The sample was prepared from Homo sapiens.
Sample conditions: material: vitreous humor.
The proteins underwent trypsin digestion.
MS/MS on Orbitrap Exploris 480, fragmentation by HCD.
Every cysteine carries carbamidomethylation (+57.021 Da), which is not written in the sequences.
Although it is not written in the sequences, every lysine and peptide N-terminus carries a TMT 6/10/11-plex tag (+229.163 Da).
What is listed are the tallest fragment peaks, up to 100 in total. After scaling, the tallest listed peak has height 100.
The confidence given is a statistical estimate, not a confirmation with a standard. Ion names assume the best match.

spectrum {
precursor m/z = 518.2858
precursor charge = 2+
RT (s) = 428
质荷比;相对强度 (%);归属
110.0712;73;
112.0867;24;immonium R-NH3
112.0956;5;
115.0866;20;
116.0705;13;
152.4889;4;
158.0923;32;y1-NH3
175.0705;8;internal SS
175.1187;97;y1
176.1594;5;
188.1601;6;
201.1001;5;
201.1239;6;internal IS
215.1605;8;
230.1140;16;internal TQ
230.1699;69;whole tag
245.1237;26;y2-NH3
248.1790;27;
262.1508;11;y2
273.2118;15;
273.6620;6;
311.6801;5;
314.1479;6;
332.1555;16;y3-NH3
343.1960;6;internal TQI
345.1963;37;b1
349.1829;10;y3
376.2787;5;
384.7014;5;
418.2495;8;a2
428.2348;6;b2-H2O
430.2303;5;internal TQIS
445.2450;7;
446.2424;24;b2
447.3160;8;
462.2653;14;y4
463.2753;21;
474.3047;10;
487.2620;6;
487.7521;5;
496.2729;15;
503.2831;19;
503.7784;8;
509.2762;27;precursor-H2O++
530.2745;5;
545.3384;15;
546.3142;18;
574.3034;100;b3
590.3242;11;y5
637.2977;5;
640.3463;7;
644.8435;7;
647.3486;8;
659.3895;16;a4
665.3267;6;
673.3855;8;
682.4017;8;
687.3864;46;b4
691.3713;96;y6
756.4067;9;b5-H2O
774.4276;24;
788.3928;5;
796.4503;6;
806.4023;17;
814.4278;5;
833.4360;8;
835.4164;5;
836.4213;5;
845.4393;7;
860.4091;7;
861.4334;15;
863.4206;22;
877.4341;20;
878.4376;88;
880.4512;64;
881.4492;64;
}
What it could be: {"DTQISSR": "high, 99%"}
Elemental formula: C39[13C]4H75N12[15N]O16; Cleavages seen: 6 of 6; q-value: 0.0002; Protein: Neurofascin (NFASC, O94856); Order not shown by the fragments: none